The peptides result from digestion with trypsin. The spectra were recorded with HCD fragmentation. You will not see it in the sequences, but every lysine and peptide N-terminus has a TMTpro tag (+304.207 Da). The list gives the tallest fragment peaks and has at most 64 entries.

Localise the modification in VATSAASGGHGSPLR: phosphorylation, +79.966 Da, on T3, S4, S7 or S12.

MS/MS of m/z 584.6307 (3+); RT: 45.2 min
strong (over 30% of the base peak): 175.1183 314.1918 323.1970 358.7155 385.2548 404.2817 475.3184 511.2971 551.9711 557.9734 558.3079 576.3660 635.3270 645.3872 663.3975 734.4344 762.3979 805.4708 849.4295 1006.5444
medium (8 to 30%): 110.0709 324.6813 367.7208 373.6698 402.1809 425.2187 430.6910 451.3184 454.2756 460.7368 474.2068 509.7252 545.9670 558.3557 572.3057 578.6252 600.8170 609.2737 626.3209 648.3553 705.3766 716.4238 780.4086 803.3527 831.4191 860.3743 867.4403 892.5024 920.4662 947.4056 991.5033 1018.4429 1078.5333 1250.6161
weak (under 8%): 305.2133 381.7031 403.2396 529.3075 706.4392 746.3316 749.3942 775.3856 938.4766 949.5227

The modification is assigned to S12: VATSAASGGHGS(+79.97)PLR. The signal assigned to y6 2+ at 373.6698, y8 at 860.3743 and b9 at 1006.5444 is compatible with S12 and not with S7. Evidence: b4 at 663.3975, b5 at 734.4344 and b6 at 805.4708. Fits S12. Does not fit S4. The signal assigned to b4 at 663.3975, b5 at 734.4344 and b6 at 805.4708 is compatible with S12 and not with T3.

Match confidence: 0.99
Interpreted peaks: imm H at 110.0709, y1 at 175.1183, intact tag at 305.2133, y6-H3PO4 2+ at 324.6813, y6 2+ at 373.6698, y8-H3PO4 2+ at 381.7031, y3 at 385.2548, y7 2+ at 402.1809, b1 at 404.2817, y9-H3PO4 2+ at 425.2187, y8 2+ at 430.6910, y4-H3PO4 at 454.2756, y10-H3PO4 2+ at 460.7368, y9 2+ at 474.2068, b2 at 475.3184, y10 2+ at 509.7252, y5-H3PO4 at 511.2971, prec-H3PO4 3+ at 551.9711, b3-H2O at 558.3557, b10 2+ at 572.3057, b3 at 576.3660, prec-H2O 3+ at 578.6252, b11 2+ at 600.8170, y5 at 609.2737, b12-H3PO4 2+ at 635.3270, b4-H2O at 645.3872, y6-H3PO4 at 648.3553, b4 at 663.3975, y7-H3PO4 at 705.3766, a5 at 706.4392, b5-H2O at 716.4238, b5 at 734.4344, y6 at 746.3316, y8-H3PO4 at 762.3979, y7 at 803.3527, b6 at 805.4708, y9-H3PO4 at 849.4295, y8 at 860.3743, b7 at 892.5024, y10-H3PO4 at 920.4662, y9 at 947.4056, b8 at 949.5227, y11-H3PO4 at 991.5033, b9 at 1006.5444, y10 at 1018.4429, y12-H3PO4 at 1078.5333, y14-H3PO4 at 1250.6161